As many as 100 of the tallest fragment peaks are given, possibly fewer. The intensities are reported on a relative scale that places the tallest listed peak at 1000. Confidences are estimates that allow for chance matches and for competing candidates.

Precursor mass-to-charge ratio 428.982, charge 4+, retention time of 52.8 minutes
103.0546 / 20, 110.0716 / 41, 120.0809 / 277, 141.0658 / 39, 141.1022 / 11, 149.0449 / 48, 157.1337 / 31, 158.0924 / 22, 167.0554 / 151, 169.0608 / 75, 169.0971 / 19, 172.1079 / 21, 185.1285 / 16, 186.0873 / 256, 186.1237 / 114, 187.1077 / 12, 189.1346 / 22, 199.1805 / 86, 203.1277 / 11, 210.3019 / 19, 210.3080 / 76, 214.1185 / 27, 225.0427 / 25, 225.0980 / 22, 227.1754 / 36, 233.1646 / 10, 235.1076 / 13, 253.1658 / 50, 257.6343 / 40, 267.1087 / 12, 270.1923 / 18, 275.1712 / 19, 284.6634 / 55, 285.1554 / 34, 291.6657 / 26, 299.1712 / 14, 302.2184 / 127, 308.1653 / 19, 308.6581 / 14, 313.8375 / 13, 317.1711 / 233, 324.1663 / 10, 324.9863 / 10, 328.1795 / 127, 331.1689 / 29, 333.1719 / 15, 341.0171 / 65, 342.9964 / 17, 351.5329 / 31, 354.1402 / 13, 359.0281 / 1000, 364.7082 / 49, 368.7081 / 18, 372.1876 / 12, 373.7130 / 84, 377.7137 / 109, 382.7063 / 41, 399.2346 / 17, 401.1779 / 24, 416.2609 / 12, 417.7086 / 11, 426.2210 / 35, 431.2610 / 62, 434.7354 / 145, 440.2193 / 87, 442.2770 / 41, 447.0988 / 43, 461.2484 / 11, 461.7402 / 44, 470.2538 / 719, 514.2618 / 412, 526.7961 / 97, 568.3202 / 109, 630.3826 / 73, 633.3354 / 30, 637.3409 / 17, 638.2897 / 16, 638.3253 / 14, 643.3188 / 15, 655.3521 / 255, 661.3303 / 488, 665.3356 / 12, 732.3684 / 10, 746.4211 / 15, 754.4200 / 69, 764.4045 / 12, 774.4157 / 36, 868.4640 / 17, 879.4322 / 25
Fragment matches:
y8	868.46
y8++	434.74
y9++	470.25
y9+++	313.84
y10++	526.80
y10+++	351.53
y1-NH3	158.09
y8-NH3++	426.22
y9-H2O++	461.25
y9-NH3++	461.74
imm(H)	110.07
Proposed peptides:
1. MTIVSELAASVAHEVR, probability 0.30
2. something else, probability 0.70

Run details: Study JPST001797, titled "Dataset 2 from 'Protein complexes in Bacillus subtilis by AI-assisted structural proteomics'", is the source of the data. The analysed material came from Bacillus subtilis subsp. subtilis str. 168. Recorded for this sample: strain: 168; material: cell debris (insoluble fraction); treatment: in-cell crosslinking with DSSO; fraction: SCX 14. Peptides were produced with trypsin as the protease. Spectra were acquired on Q Exactive HF.